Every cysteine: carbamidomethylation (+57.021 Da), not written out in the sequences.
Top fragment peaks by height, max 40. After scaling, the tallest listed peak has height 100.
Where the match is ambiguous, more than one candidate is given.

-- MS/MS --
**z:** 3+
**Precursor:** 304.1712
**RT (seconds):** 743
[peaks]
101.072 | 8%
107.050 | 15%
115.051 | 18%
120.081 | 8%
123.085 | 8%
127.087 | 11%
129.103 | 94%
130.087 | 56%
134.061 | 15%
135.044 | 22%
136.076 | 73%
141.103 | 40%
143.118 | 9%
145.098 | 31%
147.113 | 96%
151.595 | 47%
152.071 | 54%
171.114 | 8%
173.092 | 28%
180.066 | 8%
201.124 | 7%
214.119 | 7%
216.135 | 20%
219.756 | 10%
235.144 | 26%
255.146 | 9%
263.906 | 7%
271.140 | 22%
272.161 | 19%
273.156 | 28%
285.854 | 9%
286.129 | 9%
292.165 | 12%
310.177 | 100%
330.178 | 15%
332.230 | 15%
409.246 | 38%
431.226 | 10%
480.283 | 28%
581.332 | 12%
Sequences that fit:
- SK[+114.0429]TAVYK - 99%
PTMs: a diglycine remnant of ubiquitin on K2; Chemical formula: C40H67N11O13; Theoretical neutral mass: 909.4920 Da; Explained intensity: 60%; Backbone bonds with an ion: 5 of 6; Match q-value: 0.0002; Protein match: Caveolae-associated protein 1 (CAVIN1, Q6NZI2); Protein's organism: Homo sapiens; Order taken from the database: S1-K2
Ion assignments:
129.103: y1-H2O
130.087: y1-NH3
136.076: immonium Y
143.118: internal-AV-CO
145.098: internal-TA-CO
147.113: y1
171.114: internal-AV
173.092: internal-TA
272.161: internal-TAV
292.165: b5-H2O^2
310.177: y2
330.178: b2
409.246: y3
431.226: b3
480.283: y4
581.332: y5

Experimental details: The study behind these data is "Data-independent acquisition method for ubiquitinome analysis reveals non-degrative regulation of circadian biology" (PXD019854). Sampled organism(s): Homo sapiens. The sample: strain: U2OS; material: cells; treatment: MG132 (proteasome inhibitor); dose: 10 µM; time: 4 h; medium: DMEM with 10% fetal bovine serum; extract: diGly (K-ε-GG) antibody enrichment; fraction: pool P1. Proteins were subjected to digestion with trypsin. Tandem mass spectra were obtained on Q Exactive by means of HCD fragmentation.